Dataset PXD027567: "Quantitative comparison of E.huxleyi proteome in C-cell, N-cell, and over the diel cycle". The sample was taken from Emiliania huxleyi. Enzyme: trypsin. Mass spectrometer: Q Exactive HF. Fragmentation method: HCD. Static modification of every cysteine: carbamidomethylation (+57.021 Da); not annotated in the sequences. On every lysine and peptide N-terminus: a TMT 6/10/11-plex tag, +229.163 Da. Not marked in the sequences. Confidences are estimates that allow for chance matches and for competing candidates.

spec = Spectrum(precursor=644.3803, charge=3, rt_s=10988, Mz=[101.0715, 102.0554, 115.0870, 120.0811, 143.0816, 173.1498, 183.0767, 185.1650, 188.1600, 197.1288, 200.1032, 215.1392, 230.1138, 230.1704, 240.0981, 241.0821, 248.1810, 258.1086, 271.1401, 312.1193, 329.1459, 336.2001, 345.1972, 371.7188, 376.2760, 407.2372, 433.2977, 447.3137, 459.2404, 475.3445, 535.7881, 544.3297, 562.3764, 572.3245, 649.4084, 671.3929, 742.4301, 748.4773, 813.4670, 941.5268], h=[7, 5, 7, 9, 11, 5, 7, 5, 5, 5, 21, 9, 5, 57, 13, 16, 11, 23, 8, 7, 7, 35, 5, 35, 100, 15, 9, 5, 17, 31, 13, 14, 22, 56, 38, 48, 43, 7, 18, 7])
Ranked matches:
* DNIVAAQELVSSVK (confident)
PTMs: only the fixed ones | Formula: C79[13C]8H149N19[15N]2O27 | Calculated monoisotopic mass: 1930.1141 Da | Error: +2.6 ppm | Intensity explained: 75% | Bond coverage: 12 of 13 | Protein: Mg-protoporphyrin IX chelatase (chlI, Q4G388) | Taxon: Emiliania huxleyi | Measured neutral mass: 1930.119 Da
Assigned peaks: imm Q = 101.0715, imm E = 102.0554, internal AA-CO = 115.0870, internal AA = 143.0816, internal AQ = 200.1032, internal QE-CO = 230.1138, whole tag = 230.1704, internal QE-H2O = 240.0981, internal QE = 258.1086, internal AAQ = 271.1401, internal AQE = 329.1459, b1 = 345.1972, y1 = 376.2760, b2 = 459.2404, y2 = 475.3445, a3 = 544.3297, y3 = 562.3764, b3 = 572.3245, y4 = 649.4084, b4 = 671.3929, b5 = 742.4301, y5 = 748.4773, b6 = 813.4670, b7 = 941.5268